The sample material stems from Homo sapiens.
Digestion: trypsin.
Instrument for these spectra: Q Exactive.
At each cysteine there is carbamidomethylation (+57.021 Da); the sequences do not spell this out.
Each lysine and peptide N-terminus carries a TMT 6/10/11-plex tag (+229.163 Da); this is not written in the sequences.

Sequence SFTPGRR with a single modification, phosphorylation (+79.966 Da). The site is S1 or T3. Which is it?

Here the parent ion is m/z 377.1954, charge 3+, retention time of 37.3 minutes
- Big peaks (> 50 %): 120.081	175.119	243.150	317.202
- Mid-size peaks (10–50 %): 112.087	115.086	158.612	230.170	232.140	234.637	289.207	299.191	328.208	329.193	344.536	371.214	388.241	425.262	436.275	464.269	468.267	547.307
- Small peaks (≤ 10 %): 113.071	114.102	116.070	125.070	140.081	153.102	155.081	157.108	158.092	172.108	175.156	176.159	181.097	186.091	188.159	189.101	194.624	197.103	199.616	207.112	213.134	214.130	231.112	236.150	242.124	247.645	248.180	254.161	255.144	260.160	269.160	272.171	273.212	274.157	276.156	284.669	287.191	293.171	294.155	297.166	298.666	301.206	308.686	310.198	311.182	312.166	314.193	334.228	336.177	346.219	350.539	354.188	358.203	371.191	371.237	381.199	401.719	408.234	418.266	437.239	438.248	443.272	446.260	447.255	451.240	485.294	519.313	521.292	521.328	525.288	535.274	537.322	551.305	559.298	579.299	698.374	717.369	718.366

The modification must be on T3, not on S1, to fit b1+ at 317.202 and b2+ at 464.269. With the modification at T3, the peptide reads SFT[+79.9663]PGRR.

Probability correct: 99%
Interpreted peaks: 112.087 -> Imm-R-NH3, 120.081 -> Imm-F, 155.081 -> internal PG, 157.108 -> y1-H2O+, 158.092 -> y1-NH3+, 175.119 -> y1+, 194.624 -> y3++, 214.130 -> internal GR, 230.170 -> whole tag, 234.637 -> y4-NH3++, 243.150 -> y4++, 284.669 -> y5-H3PO4++, 289.207 -> a1+, 311.182 -> internal PGR, 314.193 -> y2-NH3+, 317.202 -> b1+, 344.536 -> precursor-H3PO4+++, 358.203 -> y6-H3PO4++, 371.191 -> precursor-H2O+++, 371.214 -> y3-NH3+, 388.241 -> y3+, 436.275 -> a2+, 446.260 -> b2-H2O+, 464.269 -> b2+, 468.267 -> y4-NH3+, 485.294 -> y4+, 547.307 -> b3-H3PO4+